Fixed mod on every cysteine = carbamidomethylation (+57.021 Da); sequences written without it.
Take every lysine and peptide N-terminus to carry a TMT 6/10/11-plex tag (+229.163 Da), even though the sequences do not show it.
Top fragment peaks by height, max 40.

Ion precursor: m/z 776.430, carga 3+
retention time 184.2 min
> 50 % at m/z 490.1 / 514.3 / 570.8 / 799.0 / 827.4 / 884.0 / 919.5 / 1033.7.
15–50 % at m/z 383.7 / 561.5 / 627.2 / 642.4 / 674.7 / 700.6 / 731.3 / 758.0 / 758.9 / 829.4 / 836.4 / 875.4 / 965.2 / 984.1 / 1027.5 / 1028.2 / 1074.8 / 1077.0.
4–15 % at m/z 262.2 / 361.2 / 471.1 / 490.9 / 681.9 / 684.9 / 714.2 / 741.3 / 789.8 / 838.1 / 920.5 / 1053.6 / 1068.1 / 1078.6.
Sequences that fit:
1. EDIIPMVLLDEVGLAEVSR - very high, 99%
PTMs: only the fixed ones
Elemental formula: C100[13C]4H176N23[15N]O33S
Theoretical neutral mass: 2326.2657 Da
Matched intensity: 53%
Backbone bonds with an ion: 9 of 18
Peak annotations: 262.2 [y2+] | 361.2 [y3+] | 561.5 [y5+] | 674.7 [y6+] | 731.3 [y7+] | 1074.8 [y10+] | 684.9 [b10++] | 799.0 [b12++] | 827.4 [b13++] | 884.0 [b14++] | 919.5 [b15++] | 984.1 [b16++] | 1033.7 [b17++] | 1077.0 [b18++] | 875.4 [b14-H2O++] | 700.6 [b4+ or y13++]

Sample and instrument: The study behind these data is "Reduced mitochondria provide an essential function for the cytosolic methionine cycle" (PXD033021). Material from Paratrimastix pyriformis was analysed. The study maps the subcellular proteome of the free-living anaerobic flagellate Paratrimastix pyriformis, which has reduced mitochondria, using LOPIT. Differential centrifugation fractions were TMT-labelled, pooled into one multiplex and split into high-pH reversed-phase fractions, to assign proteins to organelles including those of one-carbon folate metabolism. Sample details: material: cells; tmt channels: differential centrifugation subcellular fractions (LOPIT). The sample was digested using trypsin. These are CID spectra acquired on Orbitrap Fusion. Fragments were measured at unit resolution, so match them within 0.5 m/z.